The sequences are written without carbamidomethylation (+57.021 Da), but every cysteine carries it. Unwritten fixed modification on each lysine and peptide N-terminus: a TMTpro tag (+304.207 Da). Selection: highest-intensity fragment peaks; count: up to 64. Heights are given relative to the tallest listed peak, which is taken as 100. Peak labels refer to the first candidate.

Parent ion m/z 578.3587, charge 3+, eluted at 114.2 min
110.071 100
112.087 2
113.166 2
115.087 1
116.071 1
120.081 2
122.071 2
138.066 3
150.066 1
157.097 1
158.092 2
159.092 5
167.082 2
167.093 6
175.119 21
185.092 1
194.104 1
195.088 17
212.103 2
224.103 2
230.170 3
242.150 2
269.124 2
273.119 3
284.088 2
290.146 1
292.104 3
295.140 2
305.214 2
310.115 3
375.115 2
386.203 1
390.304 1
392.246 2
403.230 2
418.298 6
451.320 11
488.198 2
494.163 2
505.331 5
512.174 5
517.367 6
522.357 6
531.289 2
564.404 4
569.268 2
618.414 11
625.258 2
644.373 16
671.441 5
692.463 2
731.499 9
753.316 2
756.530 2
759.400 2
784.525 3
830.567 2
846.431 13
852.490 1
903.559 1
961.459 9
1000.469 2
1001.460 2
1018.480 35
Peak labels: {"451.320": "y1", "517.367": "b2", "522.357": "y2", "418.298": "b1", "505.331": "y2-NH3", "671.441": "b4", "159.092": "imm(W)", "784.525": "b5", "305.214": "tag ion", "756.530": "a5", "852.490": "y5", "390.304": "a1"}
Peptide candidates:
  IVPGLPSGWAK (prob. 90%)
Mods: only the fixed ones; Matched intensity: 14%; Cleavages seen: 7 of 10; Observed mass: 1732.054 Da; Residues the ladder does not order: P3-G4, S7-W9

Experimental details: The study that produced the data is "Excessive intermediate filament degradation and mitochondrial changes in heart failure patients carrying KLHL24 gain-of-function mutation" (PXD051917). The analysed material came from Homo sapiens. Proteolytic enzyme: trypsin. Instrument: Orbitrap Exploris 480, HCD.